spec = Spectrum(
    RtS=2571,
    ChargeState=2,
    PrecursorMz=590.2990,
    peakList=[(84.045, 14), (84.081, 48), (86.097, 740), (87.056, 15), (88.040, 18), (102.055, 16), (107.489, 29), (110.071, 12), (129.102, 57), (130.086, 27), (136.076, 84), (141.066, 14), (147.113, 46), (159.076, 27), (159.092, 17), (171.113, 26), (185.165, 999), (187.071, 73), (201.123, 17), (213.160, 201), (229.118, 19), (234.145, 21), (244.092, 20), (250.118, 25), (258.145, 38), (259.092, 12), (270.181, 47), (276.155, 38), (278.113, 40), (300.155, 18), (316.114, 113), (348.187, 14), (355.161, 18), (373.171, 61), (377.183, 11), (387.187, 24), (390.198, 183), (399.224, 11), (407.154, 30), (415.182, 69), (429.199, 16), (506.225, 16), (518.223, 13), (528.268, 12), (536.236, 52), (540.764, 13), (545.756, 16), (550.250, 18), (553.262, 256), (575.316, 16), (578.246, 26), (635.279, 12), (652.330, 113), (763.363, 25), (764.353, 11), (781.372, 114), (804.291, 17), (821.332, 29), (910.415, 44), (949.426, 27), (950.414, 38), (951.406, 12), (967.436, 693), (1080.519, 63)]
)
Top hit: VIGEEVYNEK
Probability: 0.99
Next best: none
PTMs: none | Elemental formula: C52H82N12O19 | Monoisotopic mass: 1178.5819 Da | Bond coverage: 9 of 9 | Organism: Segatella baroniae | Observed mass: 1178.583 Da
Peak labels: 147.113: y1 | 276.155: y2 | 390.198: y3 | 553.262: y4 | 652.330: y5 | 781.372: y6 | 910.415: y7 | 967.436: y8 | 1080.519: y9 | 540.764: y9²⁺ | 213.160: b2 | 270.181: b3 | 399.224: b4 | 528.268: b5 | 129.102: y1-H2O | 130.086: y1-NH3 | 258.145: y2-H2O | 373.171: y3-NH3 | 536.236: y4-NH3 | 763.363: y6-H2O | 764.353: y6-NH3 | 949.426: y8-H2O | 950.414: y8-NH3 | 185.165: a2 | 159.076: internal GE-CO | 171.113: internal IG | 187.071: internal GE | 201.123: internal EV-CO | 229.118: internal EV | 244.092: internal NE | 250.118: internal YN-CO | 259.092: internal EE | 278.113: internal YN | 300.155: internal IGE | 316.114: internal GEE | 377.183: internal VYN | 407.154: internal YNE | 415.182: internal GEEV | 429.199: internal IGEE | 506.225: internal EVYN | 84.045: imm E-H2O | 84.081: imm K-NH3 | 86.097: imm L/I | 87.056: imm N | 102.055: imm E | 136.076: imm Y

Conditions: The sample material stems from Segatella baroniae B14. Recorded for this sample: strain: B14; material: cells; medium: M2-B. The peptides result from digestion with trypsin. Fragmentation: HCD; instrument: Q Exactive HF.